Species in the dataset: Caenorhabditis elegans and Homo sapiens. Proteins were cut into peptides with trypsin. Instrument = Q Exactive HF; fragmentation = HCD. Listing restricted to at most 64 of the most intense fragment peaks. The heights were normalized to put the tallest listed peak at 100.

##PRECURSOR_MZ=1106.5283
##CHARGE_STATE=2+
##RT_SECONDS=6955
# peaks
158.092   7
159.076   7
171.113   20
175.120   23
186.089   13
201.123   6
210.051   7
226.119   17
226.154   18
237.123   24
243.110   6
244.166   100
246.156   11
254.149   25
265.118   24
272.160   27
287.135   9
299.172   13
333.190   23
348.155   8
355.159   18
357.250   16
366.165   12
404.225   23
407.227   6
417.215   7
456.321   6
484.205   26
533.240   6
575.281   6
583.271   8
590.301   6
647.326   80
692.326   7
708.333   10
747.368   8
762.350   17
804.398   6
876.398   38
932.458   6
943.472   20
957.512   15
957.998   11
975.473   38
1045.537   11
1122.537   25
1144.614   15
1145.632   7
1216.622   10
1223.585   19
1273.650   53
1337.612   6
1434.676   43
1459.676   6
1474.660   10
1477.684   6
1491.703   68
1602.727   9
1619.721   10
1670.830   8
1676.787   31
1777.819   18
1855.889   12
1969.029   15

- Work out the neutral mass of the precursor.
  Evaluating 2 × (m/z − 1.00728) gives 2211.042 Da.

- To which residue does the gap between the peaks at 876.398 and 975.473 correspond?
  The residue matching the gap of 99.075 is valine (V), residue mass 99.068.

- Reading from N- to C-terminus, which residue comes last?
  R = arginine.

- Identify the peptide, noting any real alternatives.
  AVTYTGQGPNTFVNDGWASAR [very strong, 99%]

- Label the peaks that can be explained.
  244.166 = a3; 647.326 = y6; 1491.703 = y14; 1434.676 = y13; 876.398 = y8; 975.473 = y9; 1676.787 = y16; 272.160 = b3; 1122.537 = y10; 254.149 = b3-H2O; 237.123 = internal-TY-CO; 265.118 = internal-TY; 404.225 = y4; 333.190 = y3; 175.120 = y1; 171.113 = b2; 1223.585 = y11; 1777.819 = y17; 762.350 = y7; 186.089 = internal-GQ; 366.165 = internal-TYT; 246.156 = y2; 1474.660 = y14-NH3; 287.135 = internal-TGQ; 1602.727 = y15-NH3; 348.155 = internal-TYT-H2O; 417.215 = b4-H2O; 159.076 = internal-TG; 158.092 = y1-NH3; 201.123 = internal-VT; 575.281 = b6-H2O; 1337.612 = y12; 243.110 = internal-GQG; 590.301 = y5

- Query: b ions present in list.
  b2 and b3.

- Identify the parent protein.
  Cytochrome c oxidase polypeptide VIIc (cox-7c, O18687, Caenorhabditis elegans), residues 25 to 45.

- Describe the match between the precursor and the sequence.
  The m/z should be 1106.5245 in theory, so the error is +3.4 ppm.